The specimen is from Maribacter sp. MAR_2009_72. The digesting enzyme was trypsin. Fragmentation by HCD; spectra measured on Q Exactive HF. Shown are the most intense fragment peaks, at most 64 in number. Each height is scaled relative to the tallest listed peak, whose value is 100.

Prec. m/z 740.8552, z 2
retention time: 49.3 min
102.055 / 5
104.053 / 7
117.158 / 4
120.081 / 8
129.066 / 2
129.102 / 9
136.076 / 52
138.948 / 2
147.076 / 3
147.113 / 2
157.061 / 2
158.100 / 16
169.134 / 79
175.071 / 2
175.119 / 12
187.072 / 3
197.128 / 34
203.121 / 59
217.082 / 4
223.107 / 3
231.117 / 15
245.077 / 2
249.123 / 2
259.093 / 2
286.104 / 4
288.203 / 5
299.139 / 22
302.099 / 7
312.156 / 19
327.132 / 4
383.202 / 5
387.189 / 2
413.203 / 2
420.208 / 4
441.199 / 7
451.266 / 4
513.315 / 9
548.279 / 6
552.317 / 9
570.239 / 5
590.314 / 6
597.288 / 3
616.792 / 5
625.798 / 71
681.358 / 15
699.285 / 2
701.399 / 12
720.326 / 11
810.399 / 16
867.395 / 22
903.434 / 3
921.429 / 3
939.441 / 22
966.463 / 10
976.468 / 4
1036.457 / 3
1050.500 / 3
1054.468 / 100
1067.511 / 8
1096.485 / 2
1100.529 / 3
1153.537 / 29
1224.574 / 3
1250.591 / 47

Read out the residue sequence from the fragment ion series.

Given a precursor m/z of 740.8552 and a charge of 2+, the neutral mass equals 1479.696 Da.

Stepping through the y ions from the C-terminus, beginning from water plus a proton (19.018):
y1 175.119: +156.101 = R
y2 288.203: +113.084 = L/I
y3 451.266: +163.063 = Y
y4 552.317: +101.051 = T
y5 681.358: +129.041 = E
y6 810.399: +129.041 = E
y7 939.441: +129.042 = E
y8 1054.468: +115.027 = D
y9 1153.537: +99.069 = V
y10 1250.591: +97.054 = P
Taking the last y ion from MH+ leaves 230.11 = a gap that may be M + V (this step gives no order)

From these steps alone: {230.11}PVDEEETYLR. I and L are not distinguished.

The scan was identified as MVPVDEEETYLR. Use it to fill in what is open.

MV accounts for the 230.11 gap (calc. 230.109).
The peptide's calculated mass is 1479.692 Da.

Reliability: firm, 99%
Peak annotations: 175.119 is y1+; 288.203 is y2+; 451.266 is y3+; 552.317 is y4+; 681.358 is y5+; 810.399 is y6+; 939.441 is y7+; 1054.468 is y8+; 1153.537 is y9+; 1250.591 is y10+; 625.798 is y10++; 231.117 is b2+; 921.429 is y7-H2O+; 1036.457 is y8-H2O+; 616.792 is y10-H2O++; 203.121 is a2+; 169.134 is int VP-CO; 197.128 is int VP; 217.082 is int DE-CO; 245.077 is int DE; 259.093 is int EE; 312.156 is int PVD; 441.199 is int PVDE; 570.239 is int PVDEE; 699.285 is int PVDEEE; 102.055 is immonium E; 104.053 is immonium M; 136.076 is immonium Y